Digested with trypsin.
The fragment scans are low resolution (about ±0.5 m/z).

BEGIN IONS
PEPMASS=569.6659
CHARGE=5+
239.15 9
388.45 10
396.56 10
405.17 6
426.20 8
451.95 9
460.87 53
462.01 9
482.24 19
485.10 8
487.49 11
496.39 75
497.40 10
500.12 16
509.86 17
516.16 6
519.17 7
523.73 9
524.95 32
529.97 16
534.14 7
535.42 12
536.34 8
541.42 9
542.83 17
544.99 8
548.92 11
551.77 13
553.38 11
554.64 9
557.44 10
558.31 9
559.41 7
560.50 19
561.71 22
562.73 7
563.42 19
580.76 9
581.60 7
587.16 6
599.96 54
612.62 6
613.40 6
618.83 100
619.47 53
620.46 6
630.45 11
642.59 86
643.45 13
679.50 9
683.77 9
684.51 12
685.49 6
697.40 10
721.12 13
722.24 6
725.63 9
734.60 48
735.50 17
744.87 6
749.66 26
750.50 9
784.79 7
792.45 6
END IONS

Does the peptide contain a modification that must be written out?
Yes. Modification entry: carbamidomethylation on C2.

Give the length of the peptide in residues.
Its length is 31 residues.

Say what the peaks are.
[(482.24, "y4"), (749.66, "y15^2"), (784.79, "y16^2 +A"), (599.96, "y20^3"), (618.83, "y21^3 +G"), (642.59, "y22^3 +A"), (721.12, "b7"), (396.56, "b8^2 +A"), (460.87, "b9^2 +Q"), (496.39, "b10^2 +A"), (524.95, "b11^2 +G"), (553.38, "b12^2 +G"), (722.24, "b7 M+1")]

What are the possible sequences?
  GC(cam)HHGGDAQAGGGGGAGGSGHHGLLSLLHGR, 0.99

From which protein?
Uncharacterized protein (CHLRE_03g163050v5, A0A2K3DWJ1), residues 780 to 810.

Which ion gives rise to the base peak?
m/z 618.83 is labelled y21^3, which refers to the last 21 residues (GGGGGAGGSGHHGLLSLLHGR), charge 3+.

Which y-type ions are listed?
y4, y15, y16, y20, y21 and y22.